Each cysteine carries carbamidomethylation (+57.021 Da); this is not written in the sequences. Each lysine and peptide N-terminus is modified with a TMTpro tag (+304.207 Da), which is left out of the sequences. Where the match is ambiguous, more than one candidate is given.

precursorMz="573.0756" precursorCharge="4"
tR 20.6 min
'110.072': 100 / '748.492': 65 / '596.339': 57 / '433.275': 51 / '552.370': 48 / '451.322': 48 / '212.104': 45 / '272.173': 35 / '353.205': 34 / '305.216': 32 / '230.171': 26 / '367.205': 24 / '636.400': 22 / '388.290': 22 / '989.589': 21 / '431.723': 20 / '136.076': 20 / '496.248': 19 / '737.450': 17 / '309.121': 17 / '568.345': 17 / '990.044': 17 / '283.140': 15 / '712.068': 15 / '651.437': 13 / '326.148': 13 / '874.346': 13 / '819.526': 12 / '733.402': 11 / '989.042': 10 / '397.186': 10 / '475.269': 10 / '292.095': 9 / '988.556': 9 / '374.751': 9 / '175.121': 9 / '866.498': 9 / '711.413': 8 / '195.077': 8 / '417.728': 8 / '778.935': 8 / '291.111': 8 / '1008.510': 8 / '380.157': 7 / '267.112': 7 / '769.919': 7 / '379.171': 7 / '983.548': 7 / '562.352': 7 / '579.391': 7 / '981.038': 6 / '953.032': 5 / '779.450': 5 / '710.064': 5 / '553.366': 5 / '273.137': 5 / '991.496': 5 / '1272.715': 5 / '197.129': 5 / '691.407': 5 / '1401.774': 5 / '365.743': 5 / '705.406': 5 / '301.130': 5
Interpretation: QYHEEKETGQK
Conf.: secure, 99%
Mods: only the fixed ones
Molecular formula: C82[13C]21H164N20[15N]6O31
Monoisotopic mass: 2288.2582 Da
Backbone bonds with an ion: 10 of 10
Precursor neutral mass: 2288.273 Da
Fragment annotation:
- 110.072: imm(H)
- 136.076: imm(Y)
- 267.112: int(HE)
- 273.137: int(YH-CO)
- 301.130: int(YH)
- 305.216: intact tag
- 367.205: b(3)^2
- 431.723: b(4)^2
- 433.275: b(1)
- 451.322: y(1)
- 475.269: b(6)^3
- 496.248: b(5)^2
- 562.352: y(2)-NH3
- 568.345: a(2)
- 579.391: y(2)
- 596.339: b(2)
- 636.400: y(3)
- 705.406: a(3)
- 733.402: b(3)
- 737.450: y(4)
- 778.935: y(8)^2
- 866.498: y(5)
- 991.496: b(5)

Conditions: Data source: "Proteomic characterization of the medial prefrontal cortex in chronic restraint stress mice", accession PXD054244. Organism of origin: Mus musculus. The sample: material: medial prefrontal cortex. Proteins were digested with trypsin. MS/MS acquired on Orbitrap Fusion Lumos.